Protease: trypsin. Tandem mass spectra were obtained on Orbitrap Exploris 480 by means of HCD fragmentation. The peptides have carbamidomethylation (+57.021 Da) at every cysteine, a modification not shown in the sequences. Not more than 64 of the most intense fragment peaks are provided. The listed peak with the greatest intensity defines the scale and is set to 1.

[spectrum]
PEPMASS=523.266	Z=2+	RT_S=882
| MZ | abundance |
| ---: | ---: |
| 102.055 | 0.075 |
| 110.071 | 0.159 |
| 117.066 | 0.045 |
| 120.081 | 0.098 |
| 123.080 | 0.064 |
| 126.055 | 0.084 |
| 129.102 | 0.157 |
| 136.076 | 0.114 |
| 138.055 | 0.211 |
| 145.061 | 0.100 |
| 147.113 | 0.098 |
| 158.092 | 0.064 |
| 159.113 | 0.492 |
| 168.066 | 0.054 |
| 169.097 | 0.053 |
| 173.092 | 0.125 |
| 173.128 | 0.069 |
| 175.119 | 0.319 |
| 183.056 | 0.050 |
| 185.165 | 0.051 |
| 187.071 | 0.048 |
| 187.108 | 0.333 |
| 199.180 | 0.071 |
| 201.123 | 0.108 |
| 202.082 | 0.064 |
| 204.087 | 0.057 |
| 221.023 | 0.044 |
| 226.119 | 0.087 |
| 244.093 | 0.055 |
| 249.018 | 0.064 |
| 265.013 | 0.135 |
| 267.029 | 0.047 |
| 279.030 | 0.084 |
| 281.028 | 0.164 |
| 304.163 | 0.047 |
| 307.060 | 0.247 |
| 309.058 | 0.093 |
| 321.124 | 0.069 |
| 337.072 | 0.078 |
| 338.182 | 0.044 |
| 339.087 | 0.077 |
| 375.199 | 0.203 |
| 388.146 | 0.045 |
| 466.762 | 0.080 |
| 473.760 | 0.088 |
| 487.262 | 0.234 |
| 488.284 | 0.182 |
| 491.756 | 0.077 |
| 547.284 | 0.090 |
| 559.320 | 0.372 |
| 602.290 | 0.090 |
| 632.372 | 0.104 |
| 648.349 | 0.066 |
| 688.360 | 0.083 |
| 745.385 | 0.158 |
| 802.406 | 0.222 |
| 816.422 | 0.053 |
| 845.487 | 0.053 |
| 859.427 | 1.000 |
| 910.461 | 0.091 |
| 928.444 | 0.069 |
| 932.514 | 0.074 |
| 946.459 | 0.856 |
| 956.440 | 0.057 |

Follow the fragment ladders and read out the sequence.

The precursor is at m/z 523.266, its charge is 2+, and its neutral mass is 1044.517 Da.

y ladder, starting at 19.018 for water plus a proton, read from the C-terminus:
y1 175.119: +156.101 = R
y2 304.163: +129.044 = E
y3 375.199: +71.036 = A
y4 488.284: +113.085 = L/I
y5 559.320: +71.036 = A
y6 688.360: +129.040 = E
y7 745.385: +57.025 = G
y8 802.406: +57.021 = G
y9 859.427: +57.021 = G
y10 946.459: +87.032 = S
Interval from the last y ion to the full peptide (MH+): 99.07 = V

Sequence matched: VSGGGEALAER (theoretical mass 1044.520 Da). The masses do not tell L from I, so that choice is not read from the ladders.

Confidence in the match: 99%
Matched peaks: y1 +R (175.119); y2 +E (304.163); y3 +A (375.199); y4 +L (488.284); y5 +A (559.320); y6 +E (688.360); y7 +G (745.385); y8 +G (802.406); y9 +G (859.427); y10 +S (946.459); b2 +VS (187.108); y1-NH3 (158.092); y10-H2O (928.444); b2-H2O (169.097); b3-H2O (226.119); a2 (159.113); int. SG-CO (117.066); int. SG (145.061); int. GE (187.071); int. SGG (202.082); int. GGE (244.093); Imm-E (102.055)